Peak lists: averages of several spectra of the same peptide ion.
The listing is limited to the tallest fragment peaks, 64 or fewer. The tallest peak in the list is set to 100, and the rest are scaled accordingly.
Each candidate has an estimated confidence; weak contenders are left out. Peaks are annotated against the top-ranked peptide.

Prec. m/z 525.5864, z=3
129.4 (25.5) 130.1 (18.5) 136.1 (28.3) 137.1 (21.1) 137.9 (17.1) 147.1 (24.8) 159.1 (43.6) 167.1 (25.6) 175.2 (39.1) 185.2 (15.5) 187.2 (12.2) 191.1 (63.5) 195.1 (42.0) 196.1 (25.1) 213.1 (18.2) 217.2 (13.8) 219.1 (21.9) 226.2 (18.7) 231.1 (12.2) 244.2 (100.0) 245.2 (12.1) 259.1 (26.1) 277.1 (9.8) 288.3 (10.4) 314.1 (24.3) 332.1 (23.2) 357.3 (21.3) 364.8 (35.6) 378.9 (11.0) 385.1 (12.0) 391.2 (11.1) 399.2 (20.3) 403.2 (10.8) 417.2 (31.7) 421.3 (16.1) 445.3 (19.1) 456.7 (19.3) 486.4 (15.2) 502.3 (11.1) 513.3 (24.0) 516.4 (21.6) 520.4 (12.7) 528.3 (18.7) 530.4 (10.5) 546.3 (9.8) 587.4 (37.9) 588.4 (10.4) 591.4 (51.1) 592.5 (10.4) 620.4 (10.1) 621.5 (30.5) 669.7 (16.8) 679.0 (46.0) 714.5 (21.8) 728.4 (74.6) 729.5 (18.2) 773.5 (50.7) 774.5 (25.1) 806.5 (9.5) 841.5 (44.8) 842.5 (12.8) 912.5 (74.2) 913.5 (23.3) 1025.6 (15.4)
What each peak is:
728.4 → y6
912.5 → y8
191.1 → a2
591.4 → y5
679.0 → y12++
841.5 → y7
175.2 → y1
364.8 → y6++
621.5 → y11++
513.3 → y9++
913.5 → y8 isotope
219.1 → b2
714.5 → y13++
528.3 → b10++
729.5 → y6 isotope
421.3 → b4 or y7++
1025.6 → y9
842.5 → y7 isotope
520.4 → y4
391.2 → y3
502.3 → y4-H2O
403.2 → b4-H2O
592.5 → y5 isotope
Putative peptide: FADSEIALHAETDR 0.99
Modifications: none
Chemical formula: C67H103N19O25
Monoisotopic mass: 1573.7372 Da
Share of listed intensity explained: 43%
Backbone bonds with an ion: 11 of 13
Order not fixed by the main ion series: S4-E5, T12-D13

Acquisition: The sample comes from Zea mays. Method used for fragmentation: HCD. The fragment scans are low resolution (about ±0.5 m/z).